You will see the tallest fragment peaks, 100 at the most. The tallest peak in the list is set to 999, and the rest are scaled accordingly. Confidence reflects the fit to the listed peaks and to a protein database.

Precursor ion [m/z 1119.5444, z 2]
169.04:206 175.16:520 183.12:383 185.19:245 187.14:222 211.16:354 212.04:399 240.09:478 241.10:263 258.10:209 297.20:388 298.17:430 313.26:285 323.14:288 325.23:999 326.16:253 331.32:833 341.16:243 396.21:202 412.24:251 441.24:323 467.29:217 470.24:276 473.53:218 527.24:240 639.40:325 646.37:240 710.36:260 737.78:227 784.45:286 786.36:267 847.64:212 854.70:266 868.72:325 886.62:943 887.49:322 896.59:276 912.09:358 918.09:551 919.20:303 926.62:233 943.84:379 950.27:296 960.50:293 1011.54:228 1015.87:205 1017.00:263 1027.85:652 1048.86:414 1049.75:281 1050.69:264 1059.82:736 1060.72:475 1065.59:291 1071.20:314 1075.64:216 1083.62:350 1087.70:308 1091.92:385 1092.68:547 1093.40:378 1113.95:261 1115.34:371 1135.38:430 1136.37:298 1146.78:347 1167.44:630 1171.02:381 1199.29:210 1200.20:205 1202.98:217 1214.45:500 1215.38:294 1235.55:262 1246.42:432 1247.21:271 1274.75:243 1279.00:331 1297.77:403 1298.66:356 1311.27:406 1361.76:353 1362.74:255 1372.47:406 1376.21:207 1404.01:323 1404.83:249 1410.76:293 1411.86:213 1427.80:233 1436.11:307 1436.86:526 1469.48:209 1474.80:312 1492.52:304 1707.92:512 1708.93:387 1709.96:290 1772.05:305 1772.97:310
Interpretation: AAPINPAELSQADIHAM[Oxidation]WMR
ID confidence: about even, 60%
Alternatives: AAPINPAELSQADIHAMWM[Oxidation]R - about even, 40%
The site of the modification is ambiguous.
Protein match: Alveolin domain containing intermediate filament IMC1 (ALV1, A0A125YFV7)
Protein positions: 420-439
Species: Toxoplasma gondii
Matched peaks for the leading candidate: 886.62 (y(15)^2) | 1092.68 (b(11)) | 175.16 (y(1)) | 240.09 (b(3)) | 1048.86 (y(18)^2) | 212.04 (a(3)) | 943.84 (y(16)^2) | 1361.76 (y(11)) | 1146.78 (y(9)) | 639.40 (y(4)) | 1474.80 (y(12)) | 1772.97 (y(15) iso1) | 1772.05 (y(15)) | 960.50 (y(7)) | 710.36 (y(5)) | 1362.74 (y(11) iso1) | 1274.75 (y(10)) | 737.78 (y(12)^2) | 467.29 (b(5)) | 1075.64 (y(8) or b(11)-NH3) | 847.64 (y(6))

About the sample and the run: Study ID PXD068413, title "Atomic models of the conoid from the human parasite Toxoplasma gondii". Source species: Toxoplasma gondii. Proteolysis: trypsin. Instrument used: Orbitrap Eclipse. Fragment masses are of low resolution, good to about 0.5 m/z.